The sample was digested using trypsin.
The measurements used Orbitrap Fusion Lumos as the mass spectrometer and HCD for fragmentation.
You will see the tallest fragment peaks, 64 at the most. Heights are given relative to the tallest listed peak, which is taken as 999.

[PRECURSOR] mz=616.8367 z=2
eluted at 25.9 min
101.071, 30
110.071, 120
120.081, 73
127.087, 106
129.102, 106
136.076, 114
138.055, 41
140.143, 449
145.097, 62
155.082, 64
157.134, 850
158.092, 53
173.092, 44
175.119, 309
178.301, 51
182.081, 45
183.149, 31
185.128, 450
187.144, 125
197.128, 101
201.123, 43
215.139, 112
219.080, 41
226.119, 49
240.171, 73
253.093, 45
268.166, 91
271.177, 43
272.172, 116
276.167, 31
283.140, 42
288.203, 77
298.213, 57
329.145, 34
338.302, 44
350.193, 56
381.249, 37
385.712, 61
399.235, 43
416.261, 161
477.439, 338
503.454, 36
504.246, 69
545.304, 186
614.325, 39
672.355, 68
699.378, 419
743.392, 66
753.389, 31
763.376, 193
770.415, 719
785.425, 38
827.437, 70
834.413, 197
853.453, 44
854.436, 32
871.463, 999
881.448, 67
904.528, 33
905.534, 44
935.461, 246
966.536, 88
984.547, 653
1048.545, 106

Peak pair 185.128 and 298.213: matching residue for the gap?
Subtraction gives 113.085, which matches the residue mass of leucine or isoleucine (L/I) (113.084).

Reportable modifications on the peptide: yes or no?
Yes, specifically oxidation on M6.

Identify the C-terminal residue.
It is arginine (R).

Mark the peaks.
| m/z | ion |
|---|---|
| 175.119 | y1+ +R |
| 288.203 | y2+ +L |
| 416.261 | y3+ +Q |
| 545.304 | y4+ +E |
| 763.376 | y6+ +M(+15.99)A |
| 834.413 | y7+ +A |
| 935.461 | y8+ +T |
| 1048.545 | y9+ +L |
| 185.128 | b2+ +AI |
| 298.213 | b3+ +L |
| 158.092 | y1-NH3+ |
| 271.177 | y2-NH3+ |
| 399.235 | y3-NH3+ |
| 699.378 | y6-CH4SO+ |
| 770.415 | y7-CH4SO+ |
| 871.463 | y8-CH4SO+ |
| 984.547 | y9-CH4SO+ |
| 381.249 | b4-H2O+ |
| 157.134 | a2+ |
| 329.145 | int AEQ |
| 101.071 | imm(Q) |

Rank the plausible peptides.
1. AILTAM(+15.99)AEQLR (confidence 0.99)

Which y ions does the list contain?
y1, y2, y3, y4, y6, y7, y8 and y9.

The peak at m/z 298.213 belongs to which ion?
m/z: 298.213 | Ion: b3+ | Description: the first 3 residues (AIL), charge 1+